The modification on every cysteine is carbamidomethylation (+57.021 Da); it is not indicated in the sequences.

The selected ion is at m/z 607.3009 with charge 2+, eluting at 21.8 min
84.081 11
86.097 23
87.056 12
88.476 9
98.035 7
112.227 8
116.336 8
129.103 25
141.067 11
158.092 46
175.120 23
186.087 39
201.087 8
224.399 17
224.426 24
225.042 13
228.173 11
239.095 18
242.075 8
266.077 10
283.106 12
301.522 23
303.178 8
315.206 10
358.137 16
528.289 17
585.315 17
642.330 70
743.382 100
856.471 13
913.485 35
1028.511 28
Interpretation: NADGLTGGPQGAR
ID confidence: very strong
Mass error: +2.1 ppm
Bonds covered: 9 of 12
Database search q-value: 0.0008
Precursor neutral mass: 1212.587 Da
Explained peaks: [(86.097, "Imm-L/I"), (87.056, "a1"), (158.092, "a2"), (175.120, "y1"), (186.087, "b2"), (283.106, "b3-H2O"), (303.178, "y3"), (358.137, "b4"), (528.289, "y5"), (585.315, "y6"), (642.330, "y7"), (743.382, "y8"), (856.471, "y9"), (913.485, "y10"), (1028.511, "y11")]

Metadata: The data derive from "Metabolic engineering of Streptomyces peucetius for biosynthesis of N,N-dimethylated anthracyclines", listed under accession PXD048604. The sample comes from Streptomyces peucetius subsp. caesius. Proteolysis was carried out with trypsin. The peptide ions were fragmented by HCD; the mass spectrometer was Q Exactive HF.